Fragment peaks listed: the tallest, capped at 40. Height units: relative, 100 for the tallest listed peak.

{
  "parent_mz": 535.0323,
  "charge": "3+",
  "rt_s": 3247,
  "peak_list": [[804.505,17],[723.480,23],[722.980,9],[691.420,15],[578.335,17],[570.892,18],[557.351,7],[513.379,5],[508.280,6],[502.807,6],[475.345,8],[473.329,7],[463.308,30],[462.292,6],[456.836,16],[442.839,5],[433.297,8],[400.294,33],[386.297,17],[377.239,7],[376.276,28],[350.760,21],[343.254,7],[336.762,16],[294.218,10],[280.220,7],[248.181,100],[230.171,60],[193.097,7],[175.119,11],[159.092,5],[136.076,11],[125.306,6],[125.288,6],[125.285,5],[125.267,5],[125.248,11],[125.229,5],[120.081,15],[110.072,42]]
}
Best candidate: (+229.16)-K(+229.16)LVLLDSK(+229.16)
Conf.: secure
Close rivals: none found
Modified residues: a TMT 6/10/11-plex tag on the N-terminus, a TMT 6/10/11-plex tag on K1 and a TMT 6/10/11-plex tag on K8
Molecular formula: C66[13C]12H138N13[15N]3O18
Precursor error: +3.9 ppm
Explained intensity: 43%
Bonds covered: 7 of 7
Precursor neutral mass: 1602.075 Da
Residues whose order the peaks leave open: none
Matched peaks:
- y1, 376.28
- y2, 463.31
- y3, 578.34
- y4, 691.42
- y5, 804.51
- b1^2, 294.22
- b2^2, 350.76
- b3^2, 400.29
- b4^2, 456.84
- b5^2, 513.38
- b6^2, 570.89
- whole tag, 230.17

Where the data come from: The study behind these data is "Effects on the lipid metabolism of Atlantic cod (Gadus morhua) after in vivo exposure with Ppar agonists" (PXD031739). The sample comes from Gadus morhua. The peptides result from digestion with trypsin. Fragmentation: HCD; instrument: Q Exactive.